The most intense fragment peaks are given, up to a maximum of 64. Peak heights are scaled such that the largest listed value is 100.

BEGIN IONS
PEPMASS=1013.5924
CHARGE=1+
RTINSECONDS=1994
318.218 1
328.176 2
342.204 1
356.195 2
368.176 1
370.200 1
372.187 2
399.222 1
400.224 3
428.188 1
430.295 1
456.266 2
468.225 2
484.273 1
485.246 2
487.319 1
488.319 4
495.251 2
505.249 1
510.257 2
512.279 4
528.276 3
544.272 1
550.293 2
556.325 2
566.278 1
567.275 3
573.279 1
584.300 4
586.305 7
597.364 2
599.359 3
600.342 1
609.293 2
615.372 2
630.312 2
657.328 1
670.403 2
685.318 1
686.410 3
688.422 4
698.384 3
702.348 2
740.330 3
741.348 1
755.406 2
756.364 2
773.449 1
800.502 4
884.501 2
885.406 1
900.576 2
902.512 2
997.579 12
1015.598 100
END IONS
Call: DVIAQGIGKL [strong, 90%]
Error: -6.5 ppm
Share of listed intensity explained: 9%
Protein: Large ribosomal subunit protein P2 (RPLP2, P05387)
Protein's organism: Homo sapiens
Fragment assignments:
  328.176 b3
  399.222 b4
  430.295 y4
  487.319 y5
  510.257 b5-NH3
  566.278 b6-H2O
  567.275 b6-NH3
  584.300 b6
  615.372 y6
  686.410 y7

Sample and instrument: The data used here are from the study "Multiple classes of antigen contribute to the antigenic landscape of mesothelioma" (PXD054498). Sampled organism(s): Homo sapiens. Sample conditions: material: pleural effusion cells; clinical group: epithelioid malignant pleural mesothelioma; extract: HLA class I peptides (W6/32 immunoprecipitation). The samples were not digested with a protease. Acquisition instrument: Bruker Daltonics timsTOF series.